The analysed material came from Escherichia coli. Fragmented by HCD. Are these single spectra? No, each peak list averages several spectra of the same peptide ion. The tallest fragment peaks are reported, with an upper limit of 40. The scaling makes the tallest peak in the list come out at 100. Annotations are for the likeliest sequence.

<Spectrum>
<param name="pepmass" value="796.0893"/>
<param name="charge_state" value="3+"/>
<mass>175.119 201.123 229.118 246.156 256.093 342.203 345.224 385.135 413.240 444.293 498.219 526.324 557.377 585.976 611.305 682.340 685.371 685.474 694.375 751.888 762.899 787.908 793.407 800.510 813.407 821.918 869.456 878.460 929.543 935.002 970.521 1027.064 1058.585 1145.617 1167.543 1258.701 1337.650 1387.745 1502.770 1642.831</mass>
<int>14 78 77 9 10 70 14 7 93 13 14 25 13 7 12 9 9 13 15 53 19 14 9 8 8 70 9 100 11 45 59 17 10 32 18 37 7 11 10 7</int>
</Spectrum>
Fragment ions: y1 (175.12) | y2 (246.16) | y3 (345.22) | y4 (444.29) | y5 (557.38) | y6 (685.47) | y8 (929.54) | y9 (1058.59) | y10 (1145.62) | y11 (1258.70) | y12 (1387.75) | y12(2+) (694.38) | y13 (1502.77) | y13(2+) (751.89) | b2 (229.12) | b3 (342.20) | b4 (413.24) | b5 (526.32) | y12-H2O(2+) (685.37) | a2 (201.12)
Possible identities:
1. DIIAILGM[Carbamidomethyl]DELSEEDKLVVAR | 0.98
Formula: C103H176N26O36S
Matched intensity: 58%
Bond coverage: 16 of 20
Order not shown by the fragments: D1-I2, L6-M8, E14-D15